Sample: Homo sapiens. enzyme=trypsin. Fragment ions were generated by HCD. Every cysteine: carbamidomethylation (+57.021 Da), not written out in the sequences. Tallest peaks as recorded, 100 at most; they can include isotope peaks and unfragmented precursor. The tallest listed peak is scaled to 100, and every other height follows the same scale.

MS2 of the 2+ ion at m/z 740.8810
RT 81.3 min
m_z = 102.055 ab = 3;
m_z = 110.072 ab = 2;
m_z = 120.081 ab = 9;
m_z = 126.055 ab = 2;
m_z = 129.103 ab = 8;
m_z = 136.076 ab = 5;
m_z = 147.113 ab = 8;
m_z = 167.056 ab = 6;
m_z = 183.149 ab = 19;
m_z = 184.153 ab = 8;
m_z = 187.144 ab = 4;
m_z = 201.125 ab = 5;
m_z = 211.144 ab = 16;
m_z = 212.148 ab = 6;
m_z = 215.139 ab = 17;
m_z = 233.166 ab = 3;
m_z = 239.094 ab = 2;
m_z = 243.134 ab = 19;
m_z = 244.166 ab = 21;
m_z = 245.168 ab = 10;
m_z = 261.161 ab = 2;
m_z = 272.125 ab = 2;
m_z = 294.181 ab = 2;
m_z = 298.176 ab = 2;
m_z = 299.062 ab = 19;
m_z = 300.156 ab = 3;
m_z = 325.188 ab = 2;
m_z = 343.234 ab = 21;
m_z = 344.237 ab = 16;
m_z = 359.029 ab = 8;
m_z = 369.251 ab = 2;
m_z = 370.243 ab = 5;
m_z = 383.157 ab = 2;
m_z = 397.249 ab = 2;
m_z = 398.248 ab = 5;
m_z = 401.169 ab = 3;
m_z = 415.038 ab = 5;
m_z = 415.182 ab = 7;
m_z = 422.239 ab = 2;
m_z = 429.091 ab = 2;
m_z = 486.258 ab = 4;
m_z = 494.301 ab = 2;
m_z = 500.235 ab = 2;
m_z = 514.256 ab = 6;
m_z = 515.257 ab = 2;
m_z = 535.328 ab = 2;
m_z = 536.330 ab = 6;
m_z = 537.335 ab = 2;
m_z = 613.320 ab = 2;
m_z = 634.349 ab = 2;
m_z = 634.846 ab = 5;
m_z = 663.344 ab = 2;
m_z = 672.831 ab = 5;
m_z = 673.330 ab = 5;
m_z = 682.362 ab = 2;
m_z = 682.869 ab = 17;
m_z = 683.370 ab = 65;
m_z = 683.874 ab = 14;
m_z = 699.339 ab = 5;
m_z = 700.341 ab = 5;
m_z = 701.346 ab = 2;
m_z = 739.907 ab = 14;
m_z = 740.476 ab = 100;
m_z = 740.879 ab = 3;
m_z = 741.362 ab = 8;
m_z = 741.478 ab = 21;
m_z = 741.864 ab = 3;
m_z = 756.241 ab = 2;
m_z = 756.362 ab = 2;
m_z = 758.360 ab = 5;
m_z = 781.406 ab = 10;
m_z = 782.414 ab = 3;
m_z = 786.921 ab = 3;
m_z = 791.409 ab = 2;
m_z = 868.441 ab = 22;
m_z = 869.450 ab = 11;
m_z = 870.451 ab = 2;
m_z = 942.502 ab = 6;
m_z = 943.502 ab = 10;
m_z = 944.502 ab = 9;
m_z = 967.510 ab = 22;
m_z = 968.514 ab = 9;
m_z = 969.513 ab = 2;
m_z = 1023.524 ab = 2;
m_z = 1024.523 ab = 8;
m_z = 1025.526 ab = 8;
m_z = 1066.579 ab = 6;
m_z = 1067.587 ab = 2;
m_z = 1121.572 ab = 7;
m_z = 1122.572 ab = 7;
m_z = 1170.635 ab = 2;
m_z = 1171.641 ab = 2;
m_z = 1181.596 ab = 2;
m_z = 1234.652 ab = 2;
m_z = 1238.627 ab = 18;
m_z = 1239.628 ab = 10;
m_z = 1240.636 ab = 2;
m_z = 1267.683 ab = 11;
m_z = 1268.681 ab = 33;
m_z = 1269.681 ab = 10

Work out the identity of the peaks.
y8 = 868.441, y9 = 967.510, b2 = 243.134, y12 = 1238.627, a2 = 215.139, y8 M+1 = 869.450, y12 M+1 = 1239.628, y7 = 781.406, y9 M+1 = 968.514, immonium F = 120.081, y1-H2O = 129.103, y1 = 147.113, b4 = 415.182, b5 = 514.256, y10 = 1066.579, a5 = 486.258, precursor 2+ = 740.879, immonium E = 102.055, internal EGDV = 401.169, y7 M+1 = 782.414, b3 = 300.156, y12 M+2 = 1240.636, internal GDV = 272.125, y4 = 494.301, y10 M+1 = 1067.587, b6 = 613.320, y2 = 294.181, y11 = 1181.596, y8 M+2 = 870.451, y9 M+2 = 969.513, b5 M+1 = 515.257

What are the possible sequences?
  LEGDVVSGTESLFK [secure, 99%]

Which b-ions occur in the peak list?
b2, b3, b4, b5 and b6.

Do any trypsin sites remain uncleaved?
None.